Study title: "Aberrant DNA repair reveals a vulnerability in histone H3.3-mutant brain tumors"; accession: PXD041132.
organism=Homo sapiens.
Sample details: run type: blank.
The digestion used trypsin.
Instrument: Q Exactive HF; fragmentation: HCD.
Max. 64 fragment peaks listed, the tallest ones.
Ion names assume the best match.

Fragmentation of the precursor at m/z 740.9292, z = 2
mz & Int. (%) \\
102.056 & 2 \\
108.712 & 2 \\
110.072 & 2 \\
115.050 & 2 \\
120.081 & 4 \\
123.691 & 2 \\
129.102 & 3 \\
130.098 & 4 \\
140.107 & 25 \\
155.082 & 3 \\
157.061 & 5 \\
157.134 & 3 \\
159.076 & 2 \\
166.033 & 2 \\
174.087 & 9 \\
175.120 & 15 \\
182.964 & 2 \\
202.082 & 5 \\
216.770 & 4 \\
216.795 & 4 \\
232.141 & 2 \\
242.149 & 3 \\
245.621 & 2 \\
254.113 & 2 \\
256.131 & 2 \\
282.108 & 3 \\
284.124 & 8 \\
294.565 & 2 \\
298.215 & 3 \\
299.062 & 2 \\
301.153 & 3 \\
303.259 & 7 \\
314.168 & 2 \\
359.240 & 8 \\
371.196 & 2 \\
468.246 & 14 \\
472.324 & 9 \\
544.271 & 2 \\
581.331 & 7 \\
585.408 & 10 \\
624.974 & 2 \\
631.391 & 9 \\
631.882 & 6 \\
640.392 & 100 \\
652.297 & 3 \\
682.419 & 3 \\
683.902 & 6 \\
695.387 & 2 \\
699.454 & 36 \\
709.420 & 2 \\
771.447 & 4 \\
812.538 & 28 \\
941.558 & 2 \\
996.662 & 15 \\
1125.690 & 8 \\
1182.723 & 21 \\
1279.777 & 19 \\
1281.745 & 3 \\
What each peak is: y1 175.12; y2 359.24; y3 472.32; y4 585.41; y5 699.45; y6 812.54; y7 996.66; y8 1125.69; y9 1182.72; y10 1279.78; y10++ 640.39; y11++ 683.90; b2 202.08; y5-NH3 682.42; y10-H2O++ 631.39; y10-NH3++ 631.88; b3-NH3 282.11; b6-NH3 652.30; a2 174.09; int(PG) 155.08; int(PGE) 284.12; int(K(+56.03)I) 298.22; int(GEK(+56.03)) 371.20; int(PGEK(+56.03)) 468.25; int(PGEK(+56.03)I) 581.33; immonium E 102.06
Sequence: NSPGEK(+56.03)INLLK(+56.03)R
Confidence in the match: 90%
PTMs: propionylation on K6 and propionylation on K11; Elemental formula: C65H113N19O20; Mass error: +2.0 ppm; Matched intensity: 76%; Bonds covered: 11 of 11; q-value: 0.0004; Neutral mass: 1479.844 Da